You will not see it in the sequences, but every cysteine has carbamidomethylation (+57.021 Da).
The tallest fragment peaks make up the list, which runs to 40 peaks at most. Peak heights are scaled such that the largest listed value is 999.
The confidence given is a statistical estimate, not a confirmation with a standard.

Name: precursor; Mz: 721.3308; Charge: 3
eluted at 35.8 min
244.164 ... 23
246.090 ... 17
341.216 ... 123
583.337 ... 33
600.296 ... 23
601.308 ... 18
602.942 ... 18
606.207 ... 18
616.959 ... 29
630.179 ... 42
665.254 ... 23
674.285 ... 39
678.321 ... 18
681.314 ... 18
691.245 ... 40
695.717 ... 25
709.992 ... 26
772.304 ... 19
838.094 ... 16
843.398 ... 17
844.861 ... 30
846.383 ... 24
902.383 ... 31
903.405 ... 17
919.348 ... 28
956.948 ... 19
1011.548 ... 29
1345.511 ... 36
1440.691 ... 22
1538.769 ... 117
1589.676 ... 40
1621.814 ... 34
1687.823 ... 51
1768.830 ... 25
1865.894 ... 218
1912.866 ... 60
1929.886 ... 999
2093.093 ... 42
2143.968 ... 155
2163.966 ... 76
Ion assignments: y2 = 244.164, y3 = 341.216, y5 = 583.337, y9 = 1011.548, y14 = 1538.769, y15^2 = 843.398, b5-H2O = 606.207, b16-H2O^2 = 902.383
What it could be:
  M(+15.99)TPMM(+15.99)PDSVEANKDIEPPK (confidence 55%)
  MTPM(+15.99)M(+15.99)PDSVEANKDIEPPK (confidence 30%)
  M(+15.99)TPM(+15.99)MPDSVEANKDIEPPK (confidence 5%)
These differ only in where the modification sits.
Precursor neutral mass: 2160.971 Da

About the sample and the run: The digesting enzyme was trypsin. Source instrument: timsTOF Pro.